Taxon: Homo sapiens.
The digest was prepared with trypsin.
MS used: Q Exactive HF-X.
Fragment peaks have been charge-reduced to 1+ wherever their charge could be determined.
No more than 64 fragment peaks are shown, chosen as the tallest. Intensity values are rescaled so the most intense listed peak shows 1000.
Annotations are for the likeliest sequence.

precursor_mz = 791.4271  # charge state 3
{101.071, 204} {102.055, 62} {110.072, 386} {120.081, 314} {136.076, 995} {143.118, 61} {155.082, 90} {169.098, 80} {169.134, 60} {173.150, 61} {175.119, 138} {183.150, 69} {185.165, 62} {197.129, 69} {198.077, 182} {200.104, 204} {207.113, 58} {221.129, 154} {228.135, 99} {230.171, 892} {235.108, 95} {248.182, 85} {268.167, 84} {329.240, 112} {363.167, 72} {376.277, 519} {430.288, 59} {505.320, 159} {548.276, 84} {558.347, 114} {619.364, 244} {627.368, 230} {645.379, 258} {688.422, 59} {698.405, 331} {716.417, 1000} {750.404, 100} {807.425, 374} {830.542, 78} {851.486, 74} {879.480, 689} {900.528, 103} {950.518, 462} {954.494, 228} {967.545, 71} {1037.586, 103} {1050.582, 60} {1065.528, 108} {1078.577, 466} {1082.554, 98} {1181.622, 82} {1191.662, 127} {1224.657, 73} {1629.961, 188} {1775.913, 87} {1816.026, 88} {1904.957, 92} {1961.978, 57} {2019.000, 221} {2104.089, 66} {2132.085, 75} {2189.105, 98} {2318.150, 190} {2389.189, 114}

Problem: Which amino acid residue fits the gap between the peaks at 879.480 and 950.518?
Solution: The step is 71.038; alanine (A) has residue mass 71.037 and matches it.

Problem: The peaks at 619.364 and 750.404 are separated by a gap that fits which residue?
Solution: The difference is 131.040, which corresponds to methionine (M), residue mass 131.040.

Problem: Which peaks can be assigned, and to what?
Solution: 101.071 immonium Q, 102.055 immonium E, 120.081 immonium F, 136.076 immonium Y, 200.104 int(AQ), 207.113 int(AY-CO), 228.135 int(VQ), 230.171 intact tag, 235.108 int(AY), 329.240 b1, 363.167 int(YAQ), 376.277 y1, 430.288 b2, 505.320 y2, 558.347 b3, 619.364 y3, 627.368 b4-H2O, 645.379 b4, 688.422 a5, 698.405 b5-H2O, 716.417 b5, 750.404 y4, 807.425 y5, 851.486 a6, 879.480 b6, 950.518 b7, 954.494 y6, 1050.582 a8, 1065.528 y7-NH3, 1078.577 b8, 1082.554 y7, 1181.622 y8, 1191.662 b9

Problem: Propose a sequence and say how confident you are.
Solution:
1. [+229.1629]-VTQSAYAQIVQFGMNEK[+229.1629]: 99%

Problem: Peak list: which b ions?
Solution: b1, b2, b3, b4, b5, b6, b7, b8 and b9.

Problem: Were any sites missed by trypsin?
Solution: No.

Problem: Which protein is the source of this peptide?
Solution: Mitochondrial inner membrane m-AAA protease component AFG3L2 (AFG3L2, Q9Y4W6), residues 653 to 669.

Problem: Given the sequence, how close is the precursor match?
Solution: We calculate m/z 791.4277, so the error is -0.7 ppm.